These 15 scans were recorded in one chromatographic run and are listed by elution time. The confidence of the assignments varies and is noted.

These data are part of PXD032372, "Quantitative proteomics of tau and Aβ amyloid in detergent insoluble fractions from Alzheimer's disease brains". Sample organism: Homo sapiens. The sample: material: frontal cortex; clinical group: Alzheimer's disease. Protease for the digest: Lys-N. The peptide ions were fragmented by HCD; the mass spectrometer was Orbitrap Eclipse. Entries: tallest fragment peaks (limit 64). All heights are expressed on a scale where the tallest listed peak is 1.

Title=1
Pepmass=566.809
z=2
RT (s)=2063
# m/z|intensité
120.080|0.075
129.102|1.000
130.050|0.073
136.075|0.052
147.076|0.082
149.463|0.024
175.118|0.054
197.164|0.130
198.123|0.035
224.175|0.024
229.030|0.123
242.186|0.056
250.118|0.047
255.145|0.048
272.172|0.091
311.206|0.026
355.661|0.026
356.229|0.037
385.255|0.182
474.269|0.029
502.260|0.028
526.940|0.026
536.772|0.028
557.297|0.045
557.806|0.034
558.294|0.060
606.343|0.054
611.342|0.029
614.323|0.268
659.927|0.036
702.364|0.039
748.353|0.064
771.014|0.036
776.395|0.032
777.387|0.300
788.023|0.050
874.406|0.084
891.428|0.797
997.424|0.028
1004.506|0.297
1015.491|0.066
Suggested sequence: KINYGGDIPR (confidence 0.99)
PTMs: none
Explained intensity: 55%
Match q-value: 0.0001
Assigned peaks: 891.43 y8, 777.39 y7, 1004.51 y9, 614.32 y6, 385.26 y3, 272.17 y2, 874.41 y8-NH3, 748.35 b7, 558.29 precursor-NH3 2+, 242.19 b2, 175.12 y1, 136.08 imm(Y), 255.15 y2-NH3, 557.30 y5, 356.23 b3, 557.81 precursor-H2O 2+, 502.26 b4-NH3, 224.18 b2-H2O

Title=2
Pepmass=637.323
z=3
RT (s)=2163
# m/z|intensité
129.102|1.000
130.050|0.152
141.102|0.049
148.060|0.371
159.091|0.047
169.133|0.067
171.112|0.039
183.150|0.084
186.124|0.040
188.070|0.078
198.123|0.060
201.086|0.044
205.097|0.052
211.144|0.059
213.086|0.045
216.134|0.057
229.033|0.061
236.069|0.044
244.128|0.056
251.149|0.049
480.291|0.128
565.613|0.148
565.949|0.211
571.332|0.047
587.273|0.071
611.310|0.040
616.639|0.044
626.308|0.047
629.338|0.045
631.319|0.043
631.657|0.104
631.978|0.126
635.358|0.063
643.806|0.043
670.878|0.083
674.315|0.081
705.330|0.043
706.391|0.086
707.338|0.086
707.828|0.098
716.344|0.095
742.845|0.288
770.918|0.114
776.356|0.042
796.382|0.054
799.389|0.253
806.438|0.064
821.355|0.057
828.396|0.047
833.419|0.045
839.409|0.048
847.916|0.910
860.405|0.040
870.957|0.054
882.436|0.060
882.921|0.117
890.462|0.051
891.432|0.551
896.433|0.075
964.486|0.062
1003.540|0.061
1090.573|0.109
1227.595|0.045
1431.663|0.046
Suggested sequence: KSPLAQMEEERREHVA (confidence 0.90)
PTMs: none
Explained intensity: 37%
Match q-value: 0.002
Assigned peaks: 847.92 y14 2+, 891.43 y15 2+, 742.85 y12 2+, 799.39 y13 2+, 565.95 y14 3+ 13C, 565.61 y14 3+, 882.92 y15-NH3 2+, 198.12 b2-H2O, 216.13 b2, 839.41 y14-NH3 2+, 631.32 precursor-H2O 3+, 171.11 y2-H2O

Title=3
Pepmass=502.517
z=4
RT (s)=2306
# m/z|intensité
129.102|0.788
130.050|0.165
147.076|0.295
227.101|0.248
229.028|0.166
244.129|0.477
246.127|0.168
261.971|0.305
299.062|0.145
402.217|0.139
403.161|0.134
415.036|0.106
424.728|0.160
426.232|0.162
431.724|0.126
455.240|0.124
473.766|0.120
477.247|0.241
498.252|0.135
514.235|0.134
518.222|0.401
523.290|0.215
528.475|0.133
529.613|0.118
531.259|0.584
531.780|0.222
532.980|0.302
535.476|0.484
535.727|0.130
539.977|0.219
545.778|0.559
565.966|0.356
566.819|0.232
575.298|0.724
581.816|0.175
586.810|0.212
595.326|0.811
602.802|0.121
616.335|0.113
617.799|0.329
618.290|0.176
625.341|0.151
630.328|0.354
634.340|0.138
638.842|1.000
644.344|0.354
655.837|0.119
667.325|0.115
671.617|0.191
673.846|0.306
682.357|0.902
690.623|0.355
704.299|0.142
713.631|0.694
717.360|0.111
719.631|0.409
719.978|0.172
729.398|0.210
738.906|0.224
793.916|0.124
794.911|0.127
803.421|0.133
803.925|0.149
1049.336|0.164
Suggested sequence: KC[Carbamidomethyl]IELSSGSVKLMRERN (confidence 0.90)
PTMs: carbamidomethylation on C2
Explained intensity: 33%
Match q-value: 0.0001
Assigned peaks: 638.84 y11 2+, 682.36 y12 2+, 531.26 b4, 244.13 internal-GSV, 630.33 y11-NH3 2+, 644.34 b5, 673.85 y12-NH3 2+, 566.82 y9 2+, 738.91 y13 2+, 586.81 b11-NH3 2+, 426.23 y11 3+, 803.93 y14 2+ 13C, 402.22 b3, 514.24 b4-NH3, 403.16 internal-C[Carbamidomethyl]IE, 803.42 y14 2+, 794.91 y14-NH3 2+, 455.24 y12 3+, 473.77 y7 2+

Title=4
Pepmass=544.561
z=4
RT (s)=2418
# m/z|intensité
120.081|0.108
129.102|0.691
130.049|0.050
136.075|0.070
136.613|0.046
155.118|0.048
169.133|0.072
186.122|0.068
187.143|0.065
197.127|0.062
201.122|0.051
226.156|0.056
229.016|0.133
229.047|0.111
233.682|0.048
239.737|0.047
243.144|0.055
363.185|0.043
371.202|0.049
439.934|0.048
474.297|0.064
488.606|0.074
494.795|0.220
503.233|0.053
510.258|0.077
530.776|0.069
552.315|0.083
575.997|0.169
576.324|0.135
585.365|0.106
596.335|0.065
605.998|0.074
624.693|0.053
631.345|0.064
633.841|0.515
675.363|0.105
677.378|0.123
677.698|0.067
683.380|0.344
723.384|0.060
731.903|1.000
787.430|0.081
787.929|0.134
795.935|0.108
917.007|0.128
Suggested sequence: KTLGGKQPVYDTTIRTGRAL (confidence 0.90)
PTMs: none
Explained intensity: 54%
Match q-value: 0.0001
Assigned peaks: 731.90 y13 2+, 633.84 y11 2+, 683.38 y12 2+, 494.80 y9 2+, 787.93 y14-NH3 2+ 13C, 917.01 y17 2+, 795.94 y14 2+, 585.37 b6, 552.32 y10 2+, 787.43 y14-NH3 2+, 169.13 internal-PV-CO, 136.08 imm(Y), 186.12 internal-GK, 197.13 internal-PV, 723.38 y13-NH3 2+, 243.14 internal-GGK, 371.20 internal-GGKQ

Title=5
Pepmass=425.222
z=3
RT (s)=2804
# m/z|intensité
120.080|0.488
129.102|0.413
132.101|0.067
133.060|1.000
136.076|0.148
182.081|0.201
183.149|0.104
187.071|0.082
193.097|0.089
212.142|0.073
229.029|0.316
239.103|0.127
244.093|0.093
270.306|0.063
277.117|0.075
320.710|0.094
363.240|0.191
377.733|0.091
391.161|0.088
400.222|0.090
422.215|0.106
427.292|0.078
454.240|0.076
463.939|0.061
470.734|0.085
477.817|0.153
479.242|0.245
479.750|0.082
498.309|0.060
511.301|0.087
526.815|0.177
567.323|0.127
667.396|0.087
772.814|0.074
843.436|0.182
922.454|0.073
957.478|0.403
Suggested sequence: KHSTIFENLAN (confidence 0.99)
PTMs: none
Explained intensity: 47%
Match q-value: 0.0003
Assigned peaks: 133.06 y1, 120.08 imm(F), 957.48 b8, 479.24 b8 2+, 843.44 b7, 567.32 b5, 244.09 internal-EN, 391.16 internal-FEN, 187.07 y2-NH3, 454.24 b4, 277.12 internal-FE

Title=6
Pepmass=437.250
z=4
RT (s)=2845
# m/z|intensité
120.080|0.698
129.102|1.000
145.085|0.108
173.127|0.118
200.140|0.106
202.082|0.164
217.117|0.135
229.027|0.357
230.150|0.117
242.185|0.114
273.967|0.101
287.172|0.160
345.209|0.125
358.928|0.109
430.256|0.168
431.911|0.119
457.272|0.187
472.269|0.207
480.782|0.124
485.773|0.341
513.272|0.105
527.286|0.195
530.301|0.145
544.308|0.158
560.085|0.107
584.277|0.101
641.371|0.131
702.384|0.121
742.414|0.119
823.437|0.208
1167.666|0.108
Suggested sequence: KGTPEKVFTVSNIKTP (confidence 0.90)
PTMs: none
Explained intensity: 33%
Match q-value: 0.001
Assigned peaks: 120.08 imm(F), 485.77 b9-H2O 2+, 287.17 b3, 544.31 b10 2+, 217.12 y2, 641.37 b6, 345.21 y3, 702.38 internal-PEKVFT, 513.27 b5

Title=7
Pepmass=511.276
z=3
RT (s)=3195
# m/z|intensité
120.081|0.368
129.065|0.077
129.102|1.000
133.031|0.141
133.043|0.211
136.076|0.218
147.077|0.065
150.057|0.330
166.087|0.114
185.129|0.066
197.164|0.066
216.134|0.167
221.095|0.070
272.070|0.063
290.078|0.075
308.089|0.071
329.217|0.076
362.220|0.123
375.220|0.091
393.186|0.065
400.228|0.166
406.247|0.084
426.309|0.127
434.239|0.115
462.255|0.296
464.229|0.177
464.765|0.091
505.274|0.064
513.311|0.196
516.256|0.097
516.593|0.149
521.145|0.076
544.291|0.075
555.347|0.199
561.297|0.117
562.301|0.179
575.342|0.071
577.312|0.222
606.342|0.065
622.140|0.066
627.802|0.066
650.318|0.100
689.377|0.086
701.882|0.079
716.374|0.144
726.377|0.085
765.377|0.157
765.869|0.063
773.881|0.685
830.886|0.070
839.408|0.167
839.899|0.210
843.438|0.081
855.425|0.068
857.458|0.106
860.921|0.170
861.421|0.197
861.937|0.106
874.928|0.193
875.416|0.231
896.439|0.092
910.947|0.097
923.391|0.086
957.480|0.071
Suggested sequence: KLALEC[Carbamidomethyl]QNISKLD (confidence 0.90)
PTMs: carbamidomethylation on C6
Explained intensity: 14%
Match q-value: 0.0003
Assigned peaks: 462.26 y4, 133.04 imm(C(cam)), 555.35 b5, 426.31 b4, 375.22 y3, 689.38 y6, 843.44 b7, 957.48 b8, 575.34 y5, 505.27 precursor-H2O 3+

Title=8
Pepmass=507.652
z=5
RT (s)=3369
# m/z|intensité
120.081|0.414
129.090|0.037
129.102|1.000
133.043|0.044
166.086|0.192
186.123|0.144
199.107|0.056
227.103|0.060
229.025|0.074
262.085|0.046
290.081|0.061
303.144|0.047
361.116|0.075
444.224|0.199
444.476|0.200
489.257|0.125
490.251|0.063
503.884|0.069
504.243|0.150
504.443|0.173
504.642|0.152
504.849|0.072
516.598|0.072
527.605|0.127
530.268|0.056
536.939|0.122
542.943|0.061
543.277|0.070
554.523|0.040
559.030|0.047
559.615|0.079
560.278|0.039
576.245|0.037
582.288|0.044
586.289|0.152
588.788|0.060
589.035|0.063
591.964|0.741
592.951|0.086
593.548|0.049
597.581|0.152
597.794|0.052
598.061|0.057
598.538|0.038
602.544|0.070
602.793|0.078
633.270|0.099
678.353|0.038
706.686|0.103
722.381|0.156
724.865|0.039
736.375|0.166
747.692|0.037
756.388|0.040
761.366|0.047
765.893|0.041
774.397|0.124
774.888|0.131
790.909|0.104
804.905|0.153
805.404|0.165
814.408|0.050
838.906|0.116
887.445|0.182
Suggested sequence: KC[Carbamidomethyl]EASGKPEVQFRWTRDGVHF (confidence 0.90)
PTMs: carbamidomethylation on C2
Explained intensity: 37%
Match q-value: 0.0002
Assigned peaks: 591.96 y14 3+, 120.08 imm(F), 166.09 y1, 887.45 y14 2+, 504.44 precursor-NH3 5+ 13C, 504.64 precursor-NH3 5+ 13C2, 504.24 precursor-NH3 5+, 774.40 y12 2+, 838.91 y13 2+, 633.27 b6, 559.62 y13 3+, 361.12 internal-C[Carbamidomethyl]EA, 516.60 y12 3+, 761.37 b7, 303.14 y2, 133.04 imm(C(cam)), 765.89 y12-NH3 2+, 724.87 y11 2+, 576.25 b5

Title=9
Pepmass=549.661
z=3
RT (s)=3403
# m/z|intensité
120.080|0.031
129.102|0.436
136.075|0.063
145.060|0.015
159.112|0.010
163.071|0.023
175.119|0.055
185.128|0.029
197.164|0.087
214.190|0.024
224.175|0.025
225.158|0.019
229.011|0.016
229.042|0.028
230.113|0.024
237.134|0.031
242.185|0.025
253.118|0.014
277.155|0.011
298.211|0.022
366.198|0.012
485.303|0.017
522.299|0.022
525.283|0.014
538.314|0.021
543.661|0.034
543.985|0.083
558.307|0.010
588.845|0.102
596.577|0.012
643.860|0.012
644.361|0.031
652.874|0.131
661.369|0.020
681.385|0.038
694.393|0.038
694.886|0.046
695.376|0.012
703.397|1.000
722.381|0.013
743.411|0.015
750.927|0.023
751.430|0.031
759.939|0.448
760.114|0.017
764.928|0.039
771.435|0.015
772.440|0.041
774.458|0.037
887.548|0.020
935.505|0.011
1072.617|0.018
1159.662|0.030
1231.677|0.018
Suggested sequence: KITQSNAILRYIAR (confidence 0.99)
PTMs: none
Explained intensity: 70%
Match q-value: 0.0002
Assigned peaks: 703.40 y12 2+, 759.94 y13 2+, 652.87 y11 2+, 588.85 y10 2+, 543.99 precursor-NH3 3+, 136.08 imm(Y), 175.12 y1, 694.89 y12-NH3 2+, 694.39 y12-H2O 2+, 774.46 y6-NH3, 543.66 precursor-H2O 3+, 644.36 y11-NH3 2+, 751.43 y13-NH3 2+, 1159.66 y10-NH3, 185.13 internal-AI, 224.18 b2-H2O, 242.19 b2, 214.19 a2, 230.11 internal-TQ, 750.93 y13-H2O 2+, 298.21 internal-AIL, 522.30 y4, 887.55 y7-NH3, 225.16 b2-NH3, 1072.62 y9-NH3, 277.16 internal-YI

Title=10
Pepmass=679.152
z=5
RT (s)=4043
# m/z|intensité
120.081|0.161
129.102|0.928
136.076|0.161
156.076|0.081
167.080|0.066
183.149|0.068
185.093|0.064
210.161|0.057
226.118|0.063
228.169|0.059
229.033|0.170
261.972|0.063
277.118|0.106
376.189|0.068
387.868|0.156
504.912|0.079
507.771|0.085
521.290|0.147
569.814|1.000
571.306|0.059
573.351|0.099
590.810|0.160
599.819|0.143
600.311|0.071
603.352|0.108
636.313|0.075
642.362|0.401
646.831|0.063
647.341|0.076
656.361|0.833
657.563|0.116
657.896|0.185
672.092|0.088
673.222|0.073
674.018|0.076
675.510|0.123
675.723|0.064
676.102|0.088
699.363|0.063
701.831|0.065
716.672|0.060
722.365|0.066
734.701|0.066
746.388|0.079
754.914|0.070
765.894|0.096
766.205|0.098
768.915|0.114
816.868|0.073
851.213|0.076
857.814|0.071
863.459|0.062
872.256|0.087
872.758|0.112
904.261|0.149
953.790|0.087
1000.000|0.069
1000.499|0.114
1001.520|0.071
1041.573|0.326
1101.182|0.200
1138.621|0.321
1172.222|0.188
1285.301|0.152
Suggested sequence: KRAGSRAGTEPSLPQGSSSSGPSAPPEEIWVLR (confidence 0.90)
PTMs: none
Explained intensity: 36%
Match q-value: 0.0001
Assigned peaks: 569.81 y9 2+, 656.36 b13 2+, 1041.57 y8, 1138.62 y9, 590.81 b12-H2O 2+, 521.29 y8 2+, 599.82 b12 2+, 768.92 b15 2+, 1000.50 b21 2+ 13C, 573.35 y4, 507.77 b10 2+, 1000.00 b21 2+

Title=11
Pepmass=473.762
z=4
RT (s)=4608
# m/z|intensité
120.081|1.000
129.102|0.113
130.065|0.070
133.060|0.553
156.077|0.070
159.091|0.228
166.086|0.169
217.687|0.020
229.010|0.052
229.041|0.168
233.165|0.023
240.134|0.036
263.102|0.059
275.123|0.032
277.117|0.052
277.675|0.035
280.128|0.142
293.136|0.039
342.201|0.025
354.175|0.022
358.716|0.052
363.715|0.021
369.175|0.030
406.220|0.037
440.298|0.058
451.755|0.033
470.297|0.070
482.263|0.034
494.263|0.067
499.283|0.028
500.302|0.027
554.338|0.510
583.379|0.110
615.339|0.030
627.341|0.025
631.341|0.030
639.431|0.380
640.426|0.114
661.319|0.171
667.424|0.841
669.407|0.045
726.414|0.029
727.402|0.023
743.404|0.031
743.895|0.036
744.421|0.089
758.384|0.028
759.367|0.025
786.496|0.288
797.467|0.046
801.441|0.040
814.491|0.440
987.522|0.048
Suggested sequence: KKSADTLWGIQKELQF (confidence 0.90)
PTMs: none
Explained intensity: 28%
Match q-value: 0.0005
Assigned peaks: 120.08 imm(F), 159.09 imm(W), 166.09 y1, 129.10 b2 2+, 744.42 b7, 494.26 b9 2+, 277.12 y2-NH3, 987.52 b9, 743.40 b13 2+, 631.34 b6, 726.41 b7-H2O, 499.28 internal-IQKE, 727.40 b7-NH3

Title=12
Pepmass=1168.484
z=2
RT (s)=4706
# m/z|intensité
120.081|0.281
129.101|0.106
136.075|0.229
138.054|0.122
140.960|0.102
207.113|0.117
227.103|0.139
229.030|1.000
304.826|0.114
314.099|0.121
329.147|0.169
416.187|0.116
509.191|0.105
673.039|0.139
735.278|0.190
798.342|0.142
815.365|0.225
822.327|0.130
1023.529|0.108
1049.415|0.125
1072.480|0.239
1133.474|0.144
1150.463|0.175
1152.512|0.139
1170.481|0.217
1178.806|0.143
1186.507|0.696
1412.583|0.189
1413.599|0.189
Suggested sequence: KEAGENWQENPETYEDSFY (confidence 0.90)
PTMs: none
Explained intensity: 47%
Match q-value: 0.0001
Assigned peaks: 1186.51 b10, 120.08 imm(F), 1072.48 b9, 136.08 imm(Y), 815.37 b7, 735.28 internal-PETYED, 1412.58 b12, 1150.46 y9, 329.15 y2, 798.34 b7-NH3, 227.10 internal-PE, 416.19 y3

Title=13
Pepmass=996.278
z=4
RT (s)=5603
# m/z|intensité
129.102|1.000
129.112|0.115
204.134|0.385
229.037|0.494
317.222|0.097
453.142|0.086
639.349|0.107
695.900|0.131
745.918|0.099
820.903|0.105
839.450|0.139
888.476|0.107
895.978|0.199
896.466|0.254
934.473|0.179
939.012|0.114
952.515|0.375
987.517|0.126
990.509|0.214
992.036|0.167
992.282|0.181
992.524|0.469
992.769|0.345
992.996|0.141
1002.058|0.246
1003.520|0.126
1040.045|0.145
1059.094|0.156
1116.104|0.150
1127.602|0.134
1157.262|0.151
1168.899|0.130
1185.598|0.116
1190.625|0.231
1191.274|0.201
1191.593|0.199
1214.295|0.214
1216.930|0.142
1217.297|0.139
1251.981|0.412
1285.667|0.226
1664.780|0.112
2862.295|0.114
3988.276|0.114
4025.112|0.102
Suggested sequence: KTIATSQNRIYLTADNLVLNLQDESFTRGSDSLIKG (confidence 0.60)
Assigned peaks: 992.52 precursor-NH3 4+ 13C2, 204.13 y2, 952.52 b17 2+, 992.77 precursor-NH3 4+ 13C3, 1002.06 b18 2+, 990.51 y18 2+, 895.98 b16 2+, 992.28 precursor-NH3 4+ 13C, 992.04 precursor-NH3 4+, 1040.05 y19 2+, 1127.60 y30 3+, 745.92 b13 2+, 317.22 y3

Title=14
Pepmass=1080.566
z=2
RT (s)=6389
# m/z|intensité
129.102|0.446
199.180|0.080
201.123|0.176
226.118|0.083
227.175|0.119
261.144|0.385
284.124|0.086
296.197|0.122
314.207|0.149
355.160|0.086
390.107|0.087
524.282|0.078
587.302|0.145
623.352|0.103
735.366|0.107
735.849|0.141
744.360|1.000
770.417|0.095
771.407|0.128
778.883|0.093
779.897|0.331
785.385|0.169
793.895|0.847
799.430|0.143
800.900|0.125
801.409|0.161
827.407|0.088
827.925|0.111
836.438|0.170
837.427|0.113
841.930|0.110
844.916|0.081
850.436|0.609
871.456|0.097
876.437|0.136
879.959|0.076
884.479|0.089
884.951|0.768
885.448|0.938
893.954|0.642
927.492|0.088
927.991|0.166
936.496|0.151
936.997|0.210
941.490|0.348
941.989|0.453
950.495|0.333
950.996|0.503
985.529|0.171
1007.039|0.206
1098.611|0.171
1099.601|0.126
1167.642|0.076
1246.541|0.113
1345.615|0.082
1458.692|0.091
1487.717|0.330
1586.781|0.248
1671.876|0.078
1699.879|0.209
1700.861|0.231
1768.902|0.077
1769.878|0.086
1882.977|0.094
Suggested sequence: KIETELRDIC[Carbamidomethyl]NDVLSLLE (confidence 0.99)
PTMs: carbamidomethylation on C10
Explained intensity: 69%
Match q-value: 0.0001
Assigned peaks: 744.36 b12 2+, 885.45 y8-NH3, 793.90 b13 2+, 884.95 b15-H2O 2+, 893.95 b15 2+, 850.44 b14 2+, 951.00 b16 2+ 13C, 941.99 b16-NH3 2+, 261.14 y2, 941.49 b16-H2O 2+, 950.50 b16 2+, 1487.72 b12, 1586.78 b13, 1699.88 b14, 1007.04 b17 2+, 201.12 internal-LS, 1098.61 b9, 985.53 b8, 785.39 b13-NH3 2+, 314.21 internal-LSL, 735.85 b12-NH3 2+, 771.41 y13-H2O 2+, 296.20 internal-LSL-H2O, 227.18 internal-LL, 841.93 b14-NH3 2+, 884.48 y8-H2O, 390.11 internal-C[Carbamidomethyl]ND, 1769.88 b15-NH3, 199.18 internal-LL-CO, 1671.88 a14, 1768.90 b15-H2O

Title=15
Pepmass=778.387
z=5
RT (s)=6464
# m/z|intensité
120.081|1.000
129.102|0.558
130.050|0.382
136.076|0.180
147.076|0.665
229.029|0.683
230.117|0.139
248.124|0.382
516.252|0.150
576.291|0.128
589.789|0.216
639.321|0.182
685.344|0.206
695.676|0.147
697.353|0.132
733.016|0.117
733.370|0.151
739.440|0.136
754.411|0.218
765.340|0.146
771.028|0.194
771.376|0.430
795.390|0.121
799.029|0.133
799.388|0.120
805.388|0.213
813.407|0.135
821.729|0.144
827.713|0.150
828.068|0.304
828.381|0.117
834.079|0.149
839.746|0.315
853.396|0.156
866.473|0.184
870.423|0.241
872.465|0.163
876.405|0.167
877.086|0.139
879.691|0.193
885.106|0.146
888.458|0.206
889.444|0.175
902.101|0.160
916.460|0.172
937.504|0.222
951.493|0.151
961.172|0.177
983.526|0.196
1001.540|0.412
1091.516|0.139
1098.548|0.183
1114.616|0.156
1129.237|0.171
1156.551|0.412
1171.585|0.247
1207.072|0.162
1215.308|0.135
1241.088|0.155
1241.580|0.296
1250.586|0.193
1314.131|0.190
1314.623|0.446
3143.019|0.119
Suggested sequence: KLDSRAEAC[Carbamidomethyl]FVNC[Carbamidomethyl]VERFIDTSQFILNRLEQTQ (confidence 0.90)
PTMs: carbamidomethylation on C9 and carbamidomethylation on C13
Explained intensity: 41%
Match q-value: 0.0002
Assigned peaks: 120.08 imm(F), 147.08 y1, 1314.62 b22 2+ 13C, 1001.54 y8, 248.12 y2, 130.05 y1-NH3, 1241.58 b21-NH3 2+, 1171.59 b29 3+, 589.79 b10 2+, 888.46 y7, 983.53 y8-H2O, 771.03 b19 3+, 1314.13 b22 2+, 1098.55 b18 2+, 639.32 b11 2+, 876.41 b22 3+, 1114.62 y9, 1241.09 b21-H2O 2+, 516.25 b9 2+, 230.12 y2-H2O